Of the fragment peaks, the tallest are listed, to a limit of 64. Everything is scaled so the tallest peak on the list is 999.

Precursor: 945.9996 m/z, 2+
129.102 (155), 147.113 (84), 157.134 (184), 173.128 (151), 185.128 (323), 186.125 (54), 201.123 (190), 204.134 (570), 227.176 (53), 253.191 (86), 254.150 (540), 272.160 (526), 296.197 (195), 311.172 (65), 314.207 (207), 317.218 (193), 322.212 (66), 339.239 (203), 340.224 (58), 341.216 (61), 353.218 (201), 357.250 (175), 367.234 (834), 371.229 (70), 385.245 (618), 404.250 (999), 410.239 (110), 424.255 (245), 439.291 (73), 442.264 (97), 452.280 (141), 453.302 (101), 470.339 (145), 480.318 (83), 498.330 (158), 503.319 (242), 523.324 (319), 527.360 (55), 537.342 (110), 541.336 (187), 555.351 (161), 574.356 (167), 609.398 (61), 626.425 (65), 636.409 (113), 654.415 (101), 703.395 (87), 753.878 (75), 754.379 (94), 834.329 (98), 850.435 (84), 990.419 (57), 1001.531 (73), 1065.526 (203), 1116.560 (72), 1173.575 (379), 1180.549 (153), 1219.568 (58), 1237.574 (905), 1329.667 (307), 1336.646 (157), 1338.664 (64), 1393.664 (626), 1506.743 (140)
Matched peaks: 129.102 = y1-H2O | 147.113 = y1 | 157.134 = a2 | 173.128 = internal LS-CO | 185.128 = b2 | 186.125 = y2-H2O | 201.123 = internal LS | 204.134 = y2 | 227.176 = internal LL | 254.150 = b3-H2O | 272.160 = b3 | 296.197 = internal LSL-H2O | 314.207 = internal LSL | 317.218 = y3 | 357.250 = a4 | 367.234 = b4-H2O | 371.229 = internal SLLG | 385.245 = b4 | 404.250 = y4 | 480.318 = b5-H2O | 498.330 = b5 | 503.319 = y5 | 537.342 = b6-H2O | 555.351 = b6 | 574.356 = y6 | 626.425 = a7 | 636.409 = b7-H2O | 654.415 = b7 | 703.395 = y7 | 753.878 = y15^2 | 754.379 = y15^2 iso1 | 850.435 = y8 | 1001.531 = y10-CH4SO | 1065.526 = y10 | 1116.560 = y11-CH4SO | 1173.575 = y12-CH4SO | 1180.549 = y11 | 1219.568 = y12-H2O | 1237.574 = y12 | 1329.667 = y14-CH4SO | 1336.646 = y13 | 1393.664 = y14 | 1506.743 = y15
Likeliest peptide: ALSLLGVGDSQM[Oxidation]EAVSLGK, firm, 99%
PTMs: oxidation on M12
Chemical formula: C80H139N21O29S
Monoisotopic mass: 1889.9768 Da
Mass error: +4.1 ppm
Source protein: Peptidoglycan-associated lipoprotein (pal, A0AAW9D4J5)
Position in protein: 126-144
Organism: Burkholderia thailandensis

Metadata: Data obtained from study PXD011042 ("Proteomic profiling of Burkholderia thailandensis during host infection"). The study covers Homo sapiens and Burkholderia thailandensis. Recorded for this sample: extract: total lysate (input); fraction: gel band 9. Protein digestion was performed with trypsin. Instrument = Q Exactive.